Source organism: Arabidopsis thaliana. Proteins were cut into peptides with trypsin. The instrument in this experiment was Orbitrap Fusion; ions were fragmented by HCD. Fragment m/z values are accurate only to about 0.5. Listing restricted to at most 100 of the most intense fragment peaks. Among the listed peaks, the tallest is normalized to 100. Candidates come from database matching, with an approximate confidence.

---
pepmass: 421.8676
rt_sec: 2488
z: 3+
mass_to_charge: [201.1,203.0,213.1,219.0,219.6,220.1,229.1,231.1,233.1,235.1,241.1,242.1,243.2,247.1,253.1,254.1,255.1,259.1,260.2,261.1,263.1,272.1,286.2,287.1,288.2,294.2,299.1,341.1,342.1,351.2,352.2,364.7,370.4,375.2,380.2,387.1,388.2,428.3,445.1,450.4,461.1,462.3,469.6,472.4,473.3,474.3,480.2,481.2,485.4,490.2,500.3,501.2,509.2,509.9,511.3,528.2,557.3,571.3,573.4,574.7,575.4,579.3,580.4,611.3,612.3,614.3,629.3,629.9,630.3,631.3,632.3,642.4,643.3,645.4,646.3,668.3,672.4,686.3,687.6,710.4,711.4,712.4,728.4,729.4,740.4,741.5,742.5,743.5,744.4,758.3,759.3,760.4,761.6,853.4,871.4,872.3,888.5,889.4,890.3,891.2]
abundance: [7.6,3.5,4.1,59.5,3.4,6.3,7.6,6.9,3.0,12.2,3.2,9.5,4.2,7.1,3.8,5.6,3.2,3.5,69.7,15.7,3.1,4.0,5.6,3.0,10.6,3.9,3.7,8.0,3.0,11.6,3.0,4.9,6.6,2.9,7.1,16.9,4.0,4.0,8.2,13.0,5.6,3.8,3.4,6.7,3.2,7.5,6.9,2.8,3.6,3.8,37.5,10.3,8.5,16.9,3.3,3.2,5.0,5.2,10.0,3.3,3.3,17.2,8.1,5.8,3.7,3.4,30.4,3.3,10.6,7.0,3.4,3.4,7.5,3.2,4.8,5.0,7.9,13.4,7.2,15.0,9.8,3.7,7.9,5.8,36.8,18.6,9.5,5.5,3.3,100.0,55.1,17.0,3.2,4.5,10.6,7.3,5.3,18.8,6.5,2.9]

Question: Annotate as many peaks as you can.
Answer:
y2 +IK	260.2
y3 +D	375.2
y4 +D	490.2
y5 +R	646.3
y7 +EL	888.5
y8++ +E	509.2
b2 +DM	247.1
b7	889.4
y2-H2O	242.1
y8-H2O++	500.3
a2	219.0
b7++ or y7++	445.1
y7-NH3 or b7-H2O	871.4
b7 isotope	890.3

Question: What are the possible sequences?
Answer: DMEELRDDIK
Match confidence: 0.99

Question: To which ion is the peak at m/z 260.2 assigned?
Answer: Ion y2 is the peak at m/z 260.2: the last 2 residues (IK), charge 1+.

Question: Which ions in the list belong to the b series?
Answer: b2 and b7.

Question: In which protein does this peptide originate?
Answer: Splicing factor Cactin (CTN, F4I2J8), residues 307 to 316 (not unique: other genes encoding it, 2).